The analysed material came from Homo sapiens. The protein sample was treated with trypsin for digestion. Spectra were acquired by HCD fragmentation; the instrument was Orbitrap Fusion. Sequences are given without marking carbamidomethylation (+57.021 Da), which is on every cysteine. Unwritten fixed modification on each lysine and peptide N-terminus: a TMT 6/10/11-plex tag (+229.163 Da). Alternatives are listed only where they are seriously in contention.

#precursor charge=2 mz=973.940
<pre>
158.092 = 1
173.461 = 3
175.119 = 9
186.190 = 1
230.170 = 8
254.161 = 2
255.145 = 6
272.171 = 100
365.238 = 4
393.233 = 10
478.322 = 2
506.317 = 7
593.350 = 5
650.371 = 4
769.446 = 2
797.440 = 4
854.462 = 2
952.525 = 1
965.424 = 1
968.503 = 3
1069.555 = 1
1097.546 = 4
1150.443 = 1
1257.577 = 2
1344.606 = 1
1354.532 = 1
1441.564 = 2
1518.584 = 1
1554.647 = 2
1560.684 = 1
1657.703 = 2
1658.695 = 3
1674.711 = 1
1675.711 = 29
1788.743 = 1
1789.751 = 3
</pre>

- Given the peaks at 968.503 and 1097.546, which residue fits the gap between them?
  Gap 129.043: glutamate (E), residue mass 129.043.

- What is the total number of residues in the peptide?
  It contains 15 residues.

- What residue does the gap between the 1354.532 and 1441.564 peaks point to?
  The gap is 87.032, which matches serine (S), residue mass 87.032.

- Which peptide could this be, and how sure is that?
  YISGFGNECSSEDPR
Assignment confidence: 0.99

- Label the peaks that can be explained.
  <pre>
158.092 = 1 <y1-17>
173.461 = 3 <?>
175.119 = 9 <y1>
186.190 = 1 <?>
230.170 = 8 <whole tag>
254.161 = 2 <y2-18>
255.145 = 6 <y2-17>
272.171 = 100 <y2>
365.238 = 4 <a1>
393.233 = 10 <b1>
478.322 = 2 <a2>
506.317 = 7 <b2>
593.350 = 5 <b3>
650.371 = 4 <b4>
769.446 = 2 <a5>
797.440 = 4 <b5>
854.462 = 2 <b6>
952.525 = 1 <?>
965.424 = 1 <p-17^2+>
968.503 = 3 <b7>
1069.555 = 1 <a8>
1097.546 = 4 <b8>
1150.443 = 1 <y10>
1257.577 = 2 <b9>
1344.606 = 1 <b10>
1354.532 = 1 <y12>
1441.564 = 2 <y13>
1518.584 = 1 <?>
1554.647 = 2 <y14>
1560.684 = 1 <b12>
1657.703 = 2 <b13-18>
1658.695 = 3 <b13-17>
1674.711 = 1 <?>
1675.711 = 29 <b13>
1788.743 = 1 <?>
1789.751 = 3 <?>
</pre>

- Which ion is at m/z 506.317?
  The ion b2 gives the peak at m/z 506.317; it corresponds to the first 2 residues (YI), charge 1+.

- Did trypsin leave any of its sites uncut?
  There are none.

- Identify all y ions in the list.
  y1, y2, y10, y12, y13 and y14.